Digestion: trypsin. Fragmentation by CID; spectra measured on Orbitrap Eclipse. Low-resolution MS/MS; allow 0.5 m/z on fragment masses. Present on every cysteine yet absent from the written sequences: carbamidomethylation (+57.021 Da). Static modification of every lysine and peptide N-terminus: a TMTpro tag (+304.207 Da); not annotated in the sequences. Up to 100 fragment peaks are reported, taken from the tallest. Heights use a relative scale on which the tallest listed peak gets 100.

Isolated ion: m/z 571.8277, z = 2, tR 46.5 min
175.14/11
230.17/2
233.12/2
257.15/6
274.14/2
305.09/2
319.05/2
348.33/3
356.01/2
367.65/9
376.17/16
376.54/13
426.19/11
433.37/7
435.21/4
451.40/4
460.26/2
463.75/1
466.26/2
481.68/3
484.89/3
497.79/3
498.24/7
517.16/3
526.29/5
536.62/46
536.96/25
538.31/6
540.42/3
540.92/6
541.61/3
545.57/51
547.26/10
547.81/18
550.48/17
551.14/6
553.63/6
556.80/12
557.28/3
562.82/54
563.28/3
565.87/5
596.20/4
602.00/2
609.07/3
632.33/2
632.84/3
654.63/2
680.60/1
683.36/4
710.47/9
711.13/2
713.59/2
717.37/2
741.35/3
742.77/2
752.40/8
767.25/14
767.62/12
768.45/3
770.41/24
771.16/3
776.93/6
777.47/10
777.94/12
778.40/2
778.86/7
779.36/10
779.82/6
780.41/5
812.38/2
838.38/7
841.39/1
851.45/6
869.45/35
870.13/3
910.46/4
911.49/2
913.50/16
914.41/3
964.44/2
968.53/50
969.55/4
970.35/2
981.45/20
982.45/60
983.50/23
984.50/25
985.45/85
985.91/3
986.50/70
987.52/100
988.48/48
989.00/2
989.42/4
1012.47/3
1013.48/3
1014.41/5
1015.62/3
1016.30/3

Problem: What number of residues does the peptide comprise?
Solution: Number of residues: 8.

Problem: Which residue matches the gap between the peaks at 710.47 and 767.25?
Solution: Subtraction gives 56.78, which matches the residue mass of glycine (G) (57.02).

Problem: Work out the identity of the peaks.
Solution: prec-H2O(2+) 562.82, b7 968.53, b6 869.45, b5 770.41, b1 376.17, y7 767.25, y1 175.14, y5 547.26, y6 710.47, b5-H2O 752.40, b2 433.37, y2-NH3 257.15, b6-H2O 851.45, b7+i 969.55, b3 596.20, b4 683.36, a1 348.33, y4 460.26

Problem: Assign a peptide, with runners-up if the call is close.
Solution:
  AGYSSVVR - 99%

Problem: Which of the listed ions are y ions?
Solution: y1, y4, y5, y6 and y7.